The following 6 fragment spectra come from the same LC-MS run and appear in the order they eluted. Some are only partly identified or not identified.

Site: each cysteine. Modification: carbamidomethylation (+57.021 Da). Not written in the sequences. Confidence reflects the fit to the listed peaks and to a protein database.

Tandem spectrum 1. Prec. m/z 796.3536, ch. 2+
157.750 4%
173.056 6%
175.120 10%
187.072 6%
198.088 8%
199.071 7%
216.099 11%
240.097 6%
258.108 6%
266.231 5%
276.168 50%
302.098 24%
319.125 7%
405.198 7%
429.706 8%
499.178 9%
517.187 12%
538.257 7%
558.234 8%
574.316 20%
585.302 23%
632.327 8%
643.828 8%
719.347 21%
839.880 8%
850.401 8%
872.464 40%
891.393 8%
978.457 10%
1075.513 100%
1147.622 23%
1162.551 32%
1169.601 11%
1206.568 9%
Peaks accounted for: 632.327 [y5]; 850.401 [y7]; 978.457 [y9]; 1075.513 [y10]; 538.257 [y10²⁺]; 1162.551 [y11]; 173.056 [b2]; 302.098 [b3]; 517.187 [b5]; 499.178 [b5-H2O]; 187.072 [internal-GE]; 198.088 [internal-QS-H2O]; 216.099 [internal-QS]; 240.097 [internal-EQ-H2O]; 258.108 [internal-EQ]; 558.234 [internal-PGASMN]
Interpretation: DGEQSPGASMNVE[Methyl]EK, probability 30% / DGEQSPGASMNVEE[Methyl]K, probability 30%
The doubt is over which residue is modified.

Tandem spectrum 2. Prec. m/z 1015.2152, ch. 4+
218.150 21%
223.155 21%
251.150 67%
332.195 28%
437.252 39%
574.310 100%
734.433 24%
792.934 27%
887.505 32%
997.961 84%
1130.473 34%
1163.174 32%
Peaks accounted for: 218.150 [y2]; 332.195 [y3]; 887.505 [y9]; 251.150 [b2]; 437.252 [b4]; 574.310 [b5]; 223.155 [a2]
Interpretation: HLSVHPLDCPVCDADGHCELQDMAFQHGVTNLANAK as its M+1 isotope, probability 55%

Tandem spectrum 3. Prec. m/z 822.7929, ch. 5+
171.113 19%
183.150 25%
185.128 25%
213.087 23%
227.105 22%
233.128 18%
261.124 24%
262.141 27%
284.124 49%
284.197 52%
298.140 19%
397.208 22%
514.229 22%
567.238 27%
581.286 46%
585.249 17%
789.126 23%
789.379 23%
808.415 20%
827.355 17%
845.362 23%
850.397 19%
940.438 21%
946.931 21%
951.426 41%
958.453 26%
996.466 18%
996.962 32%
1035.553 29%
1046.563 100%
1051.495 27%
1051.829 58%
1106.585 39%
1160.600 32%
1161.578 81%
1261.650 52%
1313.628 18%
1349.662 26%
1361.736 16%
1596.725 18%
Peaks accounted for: 262.141 [y2]; 514.229 [y4]; 850.397 [y7]; 951.426 [y8]; 1161.578 [y10]; 581.286 [y10²⁺]; 284.124 [b3]; 1313.628 [b12]
Interpretation: GPECTPYLPNAIFSNNPFIRPDDYGIPITAQHHDDK, probability 60%

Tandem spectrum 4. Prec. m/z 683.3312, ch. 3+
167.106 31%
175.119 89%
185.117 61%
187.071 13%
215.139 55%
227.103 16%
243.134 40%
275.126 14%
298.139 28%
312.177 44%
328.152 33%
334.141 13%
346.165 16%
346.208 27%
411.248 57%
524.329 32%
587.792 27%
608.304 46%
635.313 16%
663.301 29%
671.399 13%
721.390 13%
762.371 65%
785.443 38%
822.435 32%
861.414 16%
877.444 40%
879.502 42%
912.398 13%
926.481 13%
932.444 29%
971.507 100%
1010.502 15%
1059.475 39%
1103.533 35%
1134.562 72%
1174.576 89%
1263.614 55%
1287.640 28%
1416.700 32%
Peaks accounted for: 346.208 [y4]; 608.304 [y6]; 721.390 [y7]; 822.435 [y8]; 1010.502 [y10]; 275.126 [b2]; 346.165 [b3]; 663.301 [b6]; 762.371 [b7]; 328.152 [b3-H2O]
Interpretation: HHAPYGVFEGMTIFDAGAK, probability 99%
Chemical formula: C94H134N24O26S
Error: +4.7 ppm
Backbone bonds with an ion: 9 of 18
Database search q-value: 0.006

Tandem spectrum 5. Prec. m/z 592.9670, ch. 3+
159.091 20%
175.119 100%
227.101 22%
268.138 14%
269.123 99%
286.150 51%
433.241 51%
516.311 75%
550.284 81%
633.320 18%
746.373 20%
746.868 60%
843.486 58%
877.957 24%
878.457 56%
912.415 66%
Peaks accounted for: 175.119 [y1]; 516.311 [y4]; 433.241 [y7²⁺]; 633.320 [y10²⁺]; 746.373 [y12²⁺]; 286.150 [b2]; 912.415 [b7]; 268.138 [b2-H2O]; 269.123 [b2-NH3]; 227.101 [internal-PE]; 159.091 [imm. W]
Interpretation: ERPEVWDVLDEVIR + a sodium ion in place of a proton (+21.982 Da) (site open), probability 40%

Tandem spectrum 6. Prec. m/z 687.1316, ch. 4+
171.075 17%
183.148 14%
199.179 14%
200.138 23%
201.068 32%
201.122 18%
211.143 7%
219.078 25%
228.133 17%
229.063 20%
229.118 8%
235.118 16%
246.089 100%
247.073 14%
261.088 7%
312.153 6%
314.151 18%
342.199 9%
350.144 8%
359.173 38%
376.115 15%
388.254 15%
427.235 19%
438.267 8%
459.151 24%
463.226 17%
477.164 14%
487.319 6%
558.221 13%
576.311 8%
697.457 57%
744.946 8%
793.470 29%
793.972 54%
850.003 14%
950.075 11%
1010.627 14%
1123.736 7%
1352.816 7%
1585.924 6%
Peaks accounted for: none made
Interpretation: none found

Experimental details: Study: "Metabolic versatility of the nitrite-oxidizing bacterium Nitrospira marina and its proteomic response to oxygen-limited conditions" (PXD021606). This sample is of Nitrospira marina Nb-295 origin. Nitrospira marina Nb-295 genome was analysed and its physiology tested; the proteome was compared between cultures grown at atmospheric O2 (~200 µM) and O2-limiting conditions (~5.6 µM). Cells were harvested in exponential growth from replicate cultures of each treatment and analysed by shotgun proteomics with spectral counting. Experimental condition: strain: Nb-295; material: cells. The protease used was trypsin. Measurements were performed with Q Exactive as the instrument.